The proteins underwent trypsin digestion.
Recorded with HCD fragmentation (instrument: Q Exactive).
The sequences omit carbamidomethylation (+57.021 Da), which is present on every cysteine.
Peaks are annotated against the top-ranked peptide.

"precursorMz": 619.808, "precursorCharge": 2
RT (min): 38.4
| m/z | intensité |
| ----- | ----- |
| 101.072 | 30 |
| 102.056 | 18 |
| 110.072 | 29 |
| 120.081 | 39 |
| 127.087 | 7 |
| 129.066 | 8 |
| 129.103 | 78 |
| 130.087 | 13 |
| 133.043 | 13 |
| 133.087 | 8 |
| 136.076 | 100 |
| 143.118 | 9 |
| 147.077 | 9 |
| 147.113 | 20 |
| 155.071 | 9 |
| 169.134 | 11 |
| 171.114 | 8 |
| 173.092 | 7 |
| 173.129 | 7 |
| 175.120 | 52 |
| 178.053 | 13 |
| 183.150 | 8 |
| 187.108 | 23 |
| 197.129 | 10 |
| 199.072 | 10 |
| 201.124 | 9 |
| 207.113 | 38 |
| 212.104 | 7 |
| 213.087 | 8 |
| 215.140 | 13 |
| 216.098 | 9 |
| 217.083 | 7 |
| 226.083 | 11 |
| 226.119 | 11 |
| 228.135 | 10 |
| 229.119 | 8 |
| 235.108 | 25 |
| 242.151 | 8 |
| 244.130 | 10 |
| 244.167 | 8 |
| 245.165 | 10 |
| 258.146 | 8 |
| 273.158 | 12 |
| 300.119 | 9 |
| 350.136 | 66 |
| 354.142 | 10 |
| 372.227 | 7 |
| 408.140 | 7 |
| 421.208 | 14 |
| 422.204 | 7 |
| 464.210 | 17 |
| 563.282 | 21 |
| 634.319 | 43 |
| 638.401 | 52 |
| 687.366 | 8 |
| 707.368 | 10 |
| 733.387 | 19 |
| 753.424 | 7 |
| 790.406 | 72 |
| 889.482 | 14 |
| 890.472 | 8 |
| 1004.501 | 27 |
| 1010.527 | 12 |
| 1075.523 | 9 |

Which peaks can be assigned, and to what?
136.076 imm Y | 143.118 internal-VA-CO | 171.114 internal-VA | 175.120 y1 | 187.108 internal-VS | 207.113 a2 | 228.135 internal-GVA | 235.108 b2 | 258.146 internal-AVS | 350.136 b3 | 464.210 y4 | 563.282 y5 | 634.319 y6 | 733.387 y7 | 790.406 y8 | 889.482 y9 | 1004.501 y10

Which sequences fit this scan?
{"YADVGVAVSSDR": 0.99}

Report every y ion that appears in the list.
y1, y4, y5, y6, y7, y8, y9 and y10.